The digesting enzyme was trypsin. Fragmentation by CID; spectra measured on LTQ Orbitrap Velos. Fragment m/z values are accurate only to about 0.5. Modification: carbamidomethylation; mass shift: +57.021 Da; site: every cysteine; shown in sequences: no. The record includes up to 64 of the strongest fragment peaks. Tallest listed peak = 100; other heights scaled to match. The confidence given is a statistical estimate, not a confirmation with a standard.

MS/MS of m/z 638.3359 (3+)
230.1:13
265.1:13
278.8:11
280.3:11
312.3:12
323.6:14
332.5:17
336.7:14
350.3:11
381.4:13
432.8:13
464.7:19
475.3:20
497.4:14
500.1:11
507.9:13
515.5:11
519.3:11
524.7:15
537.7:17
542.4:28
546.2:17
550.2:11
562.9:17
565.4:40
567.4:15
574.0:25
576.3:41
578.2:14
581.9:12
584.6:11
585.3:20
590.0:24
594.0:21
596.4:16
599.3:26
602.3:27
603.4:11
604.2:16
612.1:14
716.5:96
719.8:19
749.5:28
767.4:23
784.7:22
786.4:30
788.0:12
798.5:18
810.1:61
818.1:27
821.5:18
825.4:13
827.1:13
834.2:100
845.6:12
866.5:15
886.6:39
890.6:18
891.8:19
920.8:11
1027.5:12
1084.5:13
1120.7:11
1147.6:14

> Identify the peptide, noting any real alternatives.
AGTITSHVPYGINQKVNN (very strong, 99%)

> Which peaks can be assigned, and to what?
230.1 [b3] | 432.8 [b9++] | 574.0 [y10++] | 585.3 [y5-NH3] | 599.3 [b12++] | 602.3 [y5] | 603.4 [y5 isotope] | 716.5 [y6] | 749.5 [b8-H2O] | 767.4 [b8] | 784.7 [b15++] | 786.4 [y14++] | 834.2 [b16++] | 886.6 [y8] | 1027.5 [b10] | 1084.5 [b11]

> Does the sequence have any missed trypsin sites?
The missed-cleavage count is 1, with no cut after K15.

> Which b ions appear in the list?
b3, b8, b9, b10, b11, b12, b15 and b16.